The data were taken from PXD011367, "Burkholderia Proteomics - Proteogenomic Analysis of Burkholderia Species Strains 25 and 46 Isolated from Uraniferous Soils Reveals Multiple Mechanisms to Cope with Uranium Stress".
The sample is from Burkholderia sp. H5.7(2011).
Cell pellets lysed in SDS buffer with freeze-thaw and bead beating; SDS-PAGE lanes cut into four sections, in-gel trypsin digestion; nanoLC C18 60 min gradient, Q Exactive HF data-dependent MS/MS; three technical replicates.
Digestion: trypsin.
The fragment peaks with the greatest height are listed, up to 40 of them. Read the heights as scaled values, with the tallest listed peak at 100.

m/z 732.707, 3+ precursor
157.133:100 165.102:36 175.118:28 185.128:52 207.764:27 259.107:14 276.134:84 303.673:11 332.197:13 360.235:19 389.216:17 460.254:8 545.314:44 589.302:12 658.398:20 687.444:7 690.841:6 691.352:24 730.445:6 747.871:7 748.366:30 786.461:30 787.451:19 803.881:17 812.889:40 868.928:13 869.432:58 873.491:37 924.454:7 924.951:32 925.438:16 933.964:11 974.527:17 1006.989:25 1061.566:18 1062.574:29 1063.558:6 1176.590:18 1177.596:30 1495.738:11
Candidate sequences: {"AIFQLENGFDSTSGALGQGKR": "99%"}
Modified residues: none | Theoretical neutral mass: 2195.0971 Da | Matched intensity: 56% | Source protein: Porin (JAO13_04185, A0A8I1AM16) | Location: 76-96 | Order not shown by the fragments: A1-I2, L5-E6, G8-F9, G14-A15, G17-Q18, G19-K20
Labelled peaks: 175.118 y1, 360.235 y3, 545.314 y5, 658.398 y6, 786.461 y8, 873.491 y9, 974.527 y10, 1061.566 y11, 1176.590 y12, 690.841 y14 2+, 747.871 y15 2+, 868.928 y17 2+, 185.128 b2, 332.197 b3, 460.254 b4, 803.881 y16-NH3 2+, 924.454 y18-NH3 2+, 157.133 a2, 276.134 FQ internal, 389.216 IFQ internal